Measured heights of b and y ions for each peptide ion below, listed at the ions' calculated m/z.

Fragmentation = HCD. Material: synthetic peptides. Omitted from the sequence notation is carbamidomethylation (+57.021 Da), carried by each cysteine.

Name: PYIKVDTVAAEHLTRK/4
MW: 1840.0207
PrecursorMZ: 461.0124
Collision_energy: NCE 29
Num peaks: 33
147.113 8 y1
259.176 4 y4(2+)
261.123 28 b2
301.189 12 b5(2+)
327.706 36 y5(2+)
358.703 28 b6(2+)
374.207 12 b3
392.227 8 y6(2+)
404.262 36 y3
409.226 4 b7(2+)
427.746 20 y7(2+)
442.235 24 b12(3+)
447.249 4 y12(3+)
463.264 100 y8(2+)
489.947 44 y13(3+)
494.279 8 b9(2+)
502.302 8 b4
512.799 36 y9(2+)
517.346 52 y4
527.642 36 y14(3+)
529.798 4 b10(2+)
563.322 48 y10(2+)
581.997 100 y15(3+)
594.319 4 b11(2+)
601.371 4 b5
620.836 52 y11(2+)
654.405 16 y5
670.370 56 y12(2+)
734.418 40 y13(2+)
783.447 8 y6
817.445 4 b7
854.484 8 y7
925.521 8 y8

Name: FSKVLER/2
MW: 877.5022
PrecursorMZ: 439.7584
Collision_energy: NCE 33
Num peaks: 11
175.119 25 y1
235.108 8 b2
304.162 8 y2
322.708 18 y5(2+)
363.203 4 b3
366.224 25 y6(2+)
417.246 55 y3
462.271 6 b4
516.314 100 y4
644.409 44 y5
731.441 48 y6

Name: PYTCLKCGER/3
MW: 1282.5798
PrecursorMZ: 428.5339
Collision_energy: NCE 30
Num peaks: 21
175.119 25 y1
261.123 14 b2
304.162 2 y2
325.158 7 y5(2+)
361.183 29 y3
362.171 8 b3
381.700 2 y6(2+)
382.194 2 b6(2+)
461.715 51 y7(2+)
462.209 15 b7(2+)
512.239 95 y8(2+)
521.214 100 y4
522.202 27 b4
593.771 85 y9(2+)
635.286 1 b5
649.309 59 y5
762.393 47 y6
763.381 13 b6
922.423 37 y7
923.411 11 b7
1023.471 8 y8